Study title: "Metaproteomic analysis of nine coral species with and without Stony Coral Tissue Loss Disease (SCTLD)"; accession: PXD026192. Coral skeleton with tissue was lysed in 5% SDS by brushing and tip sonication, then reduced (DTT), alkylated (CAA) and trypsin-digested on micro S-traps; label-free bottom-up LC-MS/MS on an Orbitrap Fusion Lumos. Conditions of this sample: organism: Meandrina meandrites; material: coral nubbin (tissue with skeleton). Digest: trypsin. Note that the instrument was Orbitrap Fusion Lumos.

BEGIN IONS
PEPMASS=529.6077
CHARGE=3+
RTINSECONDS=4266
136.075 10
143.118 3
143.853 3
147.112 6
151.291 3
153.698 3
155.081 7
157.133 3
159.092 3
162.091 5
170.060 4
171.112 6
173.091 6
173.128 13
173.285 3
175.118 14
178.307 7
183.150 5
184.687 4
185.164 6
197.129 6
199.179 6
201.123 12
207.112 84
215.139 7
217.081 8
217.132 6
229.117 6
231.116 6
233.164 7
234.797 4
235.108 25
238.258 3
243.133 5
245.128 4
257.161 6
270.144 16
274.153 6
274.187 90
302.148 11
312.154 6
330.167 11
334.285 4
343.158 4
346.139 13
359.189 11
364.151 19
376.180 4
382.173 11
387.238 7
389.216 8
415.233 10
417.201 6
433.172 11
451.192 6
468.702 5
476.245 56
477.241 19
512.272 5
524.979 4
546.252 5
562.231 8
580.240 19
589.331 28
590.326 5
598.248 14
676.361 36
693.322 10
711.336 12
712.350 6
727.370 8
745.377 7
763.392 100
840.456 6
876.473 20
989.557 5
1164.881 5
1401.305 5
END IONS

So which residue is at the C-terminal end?
Arginine (R)

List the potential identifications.
SFFSEIISSISDVR, 99%

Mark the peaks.
y7 at 763.392; y2 at 274.187; a2 at 207.112; y4 at 476.245; y6 at 676.361; y5 at 589.331; b2 at 235.108; y8 at 876.473; internal-FSE at 364.151; b5-H2O at 580.240; y1 at 175.118; b5 at 598.248; internal-FSE-H2O at 346.139; internal-IS-CO at 173.128; internal-IS at 201.123; b6 at 711.336; b3 at 382.173; y6-NH3++ at 330.167; b6-H2O at 693.322; internal-SE at 217.081; y3 at 389.216; internal-EI-CO at 215.139; y7-H2O at 745.377; y2-NH3 at 257.161; b4-H2O at 451.192; y9 at 989.557; internal-EI at 243.133

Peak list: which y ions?
y1, y2, y3, y4, y5, y6, y7, y8 and y9.